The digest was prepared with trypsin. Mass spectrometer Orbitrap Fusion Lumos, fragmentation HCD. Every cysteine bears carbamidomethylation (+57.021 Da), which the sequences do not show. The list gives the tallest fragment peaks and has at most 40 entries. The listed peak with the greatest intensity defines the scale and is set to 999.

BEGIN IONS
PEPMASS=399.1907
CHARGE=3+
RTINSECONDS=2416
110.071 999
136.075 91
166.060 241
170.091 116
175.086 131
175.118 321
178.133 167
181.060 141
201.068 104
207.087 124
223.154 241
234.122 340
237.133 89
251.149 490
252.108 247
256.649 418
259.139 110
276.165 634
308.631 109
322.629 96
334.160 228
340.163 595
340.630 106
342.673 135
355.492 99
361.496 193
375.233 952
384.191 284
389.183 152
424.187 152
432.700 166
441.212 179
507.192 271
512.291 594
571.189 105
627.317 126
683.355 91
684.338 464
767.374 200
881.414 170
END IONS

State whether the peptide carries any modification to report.
Yes; oxidation on M4.

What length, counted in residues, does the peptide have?
10 amino acid residues.

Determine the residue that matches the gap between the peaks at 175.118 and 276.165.
The step is 101.047; threonine (T) has residue mass 101.048 and matches it.

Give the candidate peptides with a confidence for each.
LHNM[Oxidation]GDHVTR (prob. 0.99)

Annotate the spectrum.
{"y1": 175.118, "y2": 276.165, "y3": 375.233, "y4": 512.291, "y4++": 256.649, "y5": 627.317, "y6": 684.338, "y6++": 342.673, "y9+++": 361.496, "b2": 251.149, "y2-NH3": 259.139, "y6-NH3++": 334.160, "y7-CH4SO": 767.374, "y8-CH4SO": 881.414, "a2": 223.154, "int(HV)": 237.133, "int(HN)": 252.108, "H immonium": 110.071}